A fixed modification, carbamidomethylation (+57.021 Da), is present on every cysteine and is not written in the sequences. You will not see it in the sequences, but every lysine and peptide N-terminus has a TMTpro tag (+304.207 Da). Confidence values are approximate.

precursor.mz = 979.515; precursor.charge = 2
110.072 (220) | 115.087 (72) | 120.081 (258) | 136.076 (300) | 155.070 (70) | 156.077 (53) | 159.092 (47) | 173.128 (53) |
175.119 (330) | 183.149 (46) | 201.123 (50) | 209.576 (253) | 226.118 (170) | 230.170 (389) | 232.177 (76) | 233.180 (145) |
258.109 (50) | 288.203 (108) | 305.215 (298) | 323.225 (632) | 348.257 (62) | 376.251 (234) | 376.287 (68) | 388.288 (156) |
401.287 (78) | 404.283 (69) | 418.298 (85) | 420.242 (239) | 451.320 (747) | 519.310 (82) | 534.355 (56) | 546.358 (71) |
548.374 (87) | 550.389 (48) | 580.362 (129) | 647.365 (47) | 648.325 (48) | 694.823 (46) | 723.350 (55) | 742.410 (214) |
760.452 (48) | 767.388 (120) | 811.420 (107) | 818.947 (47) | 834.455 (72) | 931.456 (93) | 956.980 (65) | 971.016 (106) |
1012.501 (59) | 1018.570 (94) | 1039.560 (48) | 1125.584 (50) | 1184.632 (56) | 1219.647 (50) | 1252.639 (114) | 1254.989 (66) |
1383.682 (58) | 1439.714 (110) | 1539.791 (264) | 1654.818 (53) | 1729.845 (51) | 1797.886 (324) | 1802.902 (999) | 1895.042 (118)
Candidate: DVYEEAIQTVMTVR, probability 0.99
Mods: only the fixed ones; Chemical formula: C79[13C]7H141N19[15N]2O28S; Monoisotopic mass: 1957.0151 Da; Explained intensity: 19%; Bonds covered: 7 of 13; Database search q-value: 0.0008; Source protein: Pre-mRNA-splicing factor SYF1 (XAB2, A0A9F2MZ16); Organism: Python bivittatus; Order taken from the database: Y3-E4, A6-I7, T9-V13
Interpreted peaks: y(1) at 175.119 | immonium Y at 136.076 | whole tag at 305.215 | b(1) at 420.242 | b(8) at 1252.639 | y(12) at 1439.714 | b(4) at 811.420 | y(9) at 1018.570 | b(2) at 519.310 | y(7) at 834.455

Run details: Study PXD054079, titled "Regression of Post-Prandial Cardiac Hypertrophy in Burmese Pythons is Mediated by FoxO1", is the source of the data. The sample material stems from Python bivittatus. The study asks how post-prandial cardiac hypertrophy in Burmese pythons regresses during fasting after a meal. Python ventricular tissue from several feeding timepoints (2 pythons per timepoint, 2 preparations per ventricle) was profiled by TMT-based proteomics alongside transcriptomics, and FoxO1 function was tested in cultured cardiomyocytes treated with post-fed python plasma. The sample: material: heart ventricle tissue; mixed: pooled feeding timepoints (TMT multiplex). The protease here was trypsin. Spectra were acquired on Q Exactive HF-X. The peak lists were processed by MaxQuant, which moves fragments of known charge to their 1+ m/z.